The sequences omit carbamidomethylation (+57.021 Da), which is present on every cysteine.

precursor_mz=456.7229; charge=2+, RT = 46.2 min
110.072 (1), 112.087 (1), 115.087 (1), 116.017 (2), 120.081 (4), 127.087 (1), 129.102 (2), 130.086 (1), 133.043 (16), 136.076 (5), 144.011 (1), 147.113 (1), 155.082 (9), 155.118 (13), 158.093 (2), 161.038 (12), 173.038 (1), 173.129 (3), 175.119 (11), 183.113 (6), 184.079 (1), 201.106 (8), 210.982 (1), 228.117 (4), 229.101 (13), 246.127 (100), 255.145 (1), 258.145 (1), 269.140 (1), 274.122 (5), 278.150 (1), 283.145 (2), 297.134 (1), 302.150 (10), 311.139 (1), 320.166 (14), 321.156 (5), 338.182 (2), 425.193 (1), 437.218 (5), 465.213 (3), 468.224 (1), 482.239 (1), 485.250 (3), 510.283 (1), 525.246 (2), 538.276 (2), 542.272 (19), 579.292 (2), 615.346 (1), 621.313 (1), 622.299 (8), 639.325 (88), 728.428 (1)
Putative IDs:
#1 CLPGFYR, probability 0.99
PTMs: only the fixed ones
Calculated monoisotopic mass: 911.4324 Da
Share of listed intensity explained: 77%
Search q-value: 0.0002
Neutral mass: 911.431 Da
Residues the ladder does not order: C1-L2
Ion assignments: Imm-R-NH3 = 112.087, Imm-F = 120.081, internal PG-CO = 127.087, a1 = 133.043, Imm-Y = 136.076, internal PG = 155.082, y1-NH3 = 158.093, y1 = 175.119, a2 = 246.127, b2 = 274.122, internal FY-CO = 283.145, internal PGF = 302.150, internal FY = 311.139, y5^2 = 320.166, y2-NH3 = 321.156, y2 = 338.182, internal PGFY = 465.213, y3-NH3 = 468.224, y3 = 485.250, y4-NH3 = 525.246, y4 = 542.272, y5-NH3 = 622.299, y5 = 639.325

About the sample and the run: Organism(s): Homo sapiens. Sample details: material: brain microvessels; extract: tryptic peptides (FASP). Enzyme: trypsin. Instrument: Q Exactive HF; fragmentation: HCD.